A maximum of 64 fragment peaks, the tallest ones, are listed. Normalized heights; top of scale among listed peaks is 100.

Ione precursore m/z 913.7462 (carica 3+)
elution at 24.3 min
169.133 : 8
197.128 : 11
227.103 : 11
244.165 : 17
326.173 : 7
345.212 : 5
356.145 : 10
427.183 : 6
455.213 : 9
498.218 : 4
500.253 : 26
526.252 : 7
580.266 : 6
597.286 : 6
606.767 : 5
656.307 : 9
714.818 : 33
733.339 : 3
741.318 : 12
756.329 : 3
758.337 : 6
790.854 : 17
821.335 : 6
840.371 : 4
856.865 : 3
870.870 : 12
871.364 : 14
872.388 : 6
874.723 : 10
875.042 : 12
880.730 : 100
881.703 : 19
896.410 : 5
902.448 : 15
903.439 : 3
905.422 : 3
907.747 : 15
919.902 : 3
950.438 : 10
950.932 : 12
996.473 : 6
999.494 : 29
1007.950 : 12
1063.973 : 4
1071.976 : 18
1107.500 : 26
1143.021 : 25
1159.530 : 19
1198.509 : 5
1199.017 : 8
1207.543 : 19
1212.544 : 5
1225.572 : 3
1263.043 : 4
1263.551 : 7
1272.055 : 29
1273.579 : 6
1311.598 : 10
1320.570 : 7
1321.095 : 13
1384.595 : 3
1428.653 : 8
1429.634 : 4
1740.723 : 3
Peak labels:
a2: 169.133
b2: 197.128
int PE: 227.103
y2: 244.165
b3: 326.173
y3: 345.212
int PEE: 356.145
int PEEA: 427.183
b4: 455.213
int PEEAA: 498.218
y9(2+): 500.253
b5: 526.252
y10(2+): 580.266
b6: 597.286
b12(2+): 656.307
y13(2+): 714.818
b14(2+): 733.339
y14(2+): 758.337
b15(2+): 790.854
b8: 840.371
b16(2+): 870.870
y16(2+): 872.388
y8: 902.448
precursor-H2O(3+): 907.747
y17(2+): 950.438
y17(2+) 13C: 950.932
b9: 996.473
y9: 999.494
y18(2+): 1007.950
y19(2+): 1071.976
y20(2+): 1107.500
y21(2+): 1143.021
y10: 1159.530
y22-H2O(2+): 1198.509
y22-NH3(2+): 1199.017
y22(2+): 1207.543
y23-H2O(2+): 1263.043
y23-NH3(2+): 1263.551
y23(2+): 1272.055
b12: 1311.598
y24(2+): 1320.570
y13: 1428.653
b16: 1740.723
Best match: VPEEAAQDRPMSPGDC[Carbamidomethyl]PPETTETPK, probability 99%
Calculated monoisotopic mass: 2738.2164 Da
Precursor mass error: +0.1 ppm
Bonds covered: 17 of 24
Neutral mass: 2738.217 Da

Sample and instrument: Sample details: run type: standard. These are HCD spectra. Origin: chemical peptide synthesis.